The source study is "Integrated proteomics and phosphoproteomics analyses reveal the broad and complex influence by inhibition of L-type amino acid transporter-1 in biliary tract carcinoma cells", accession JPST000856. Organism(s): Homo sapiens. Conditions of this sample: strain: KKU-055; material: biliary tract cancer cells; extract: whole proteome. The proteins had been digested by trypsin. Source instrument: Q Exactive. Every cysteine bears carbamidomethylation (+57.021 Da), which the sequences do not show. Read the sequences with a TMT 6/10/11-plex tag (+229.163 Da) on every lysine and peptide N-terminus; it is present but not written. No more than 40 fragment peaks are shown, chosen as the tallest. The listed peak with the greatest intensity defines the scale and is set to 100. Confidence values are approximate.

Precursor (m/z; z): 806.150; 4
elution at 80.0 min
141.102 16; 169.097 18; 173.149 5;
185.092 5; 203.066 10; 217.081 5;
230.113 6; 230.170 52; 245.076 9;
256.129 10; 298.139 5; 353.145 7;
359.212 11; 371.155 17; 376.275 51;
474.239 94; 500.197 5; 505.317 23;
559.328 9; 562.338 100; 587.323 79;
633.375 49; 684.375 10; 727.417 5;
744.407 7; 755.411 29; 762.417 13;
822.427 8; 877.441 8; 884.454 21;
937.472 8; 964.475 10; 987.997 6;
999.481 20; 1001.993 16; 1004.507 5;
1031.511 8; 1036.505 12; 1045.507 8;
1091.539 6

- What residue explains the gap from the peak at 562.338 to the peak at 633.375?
  The peaks are 71.037 apart, matching alanine (A) with residue mass 71.037.

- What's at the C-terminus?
  Lysine [K].

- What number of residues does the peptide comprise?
  24 amino acid residues.

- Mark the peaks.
  376.275: y1 +K
505.317: y2 +E
562.338: y3 +G
633.375: y4 +A
762.417: y5 +E
877.441: y6 +D
964.475: y7 +S
359.212: b1 +E
474.239: b2 +D
587.323: b3 +L
684.375: b4 +P
755.411: b5 +A
884.454: b6 +E
999.481: b7 +N[Deamidated]
822.427: b11^2
937.472: b13^2 +TE
1001.993: b14^2 +E
1045.507: b15^2 +S
744.407: y5-H2O
1036.505: b15-H2O^2
559.328: a3
727.417: a5
141.102: int(PA-CO)
169.097: int(PA)
185.092: int(SP)
203.066: int(SD)
217.081: int(ES)
245.076: int(EN[Deamidated])
256.129: int(SPA)
298.139: int(PAE)
371.155: int(PASD)
500.197: int(PASDE)
230.170: whole tag

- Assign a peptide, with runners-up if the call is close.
  EDLPAEN[Deamidated]GETKTEESPASDEAGEK
Reliability: 98%
Runners-up: none close

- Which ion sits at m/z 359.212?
  The ion b1 accounts for m/z 359.212: the first residue (E), charge 1+.

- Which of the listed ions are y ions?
  y1, y2, y3, y4, y5, y6 and y7.

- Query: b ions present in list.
  b1, b2, b3, b4, b5, b6, b7, b11, b13, b14 and b15.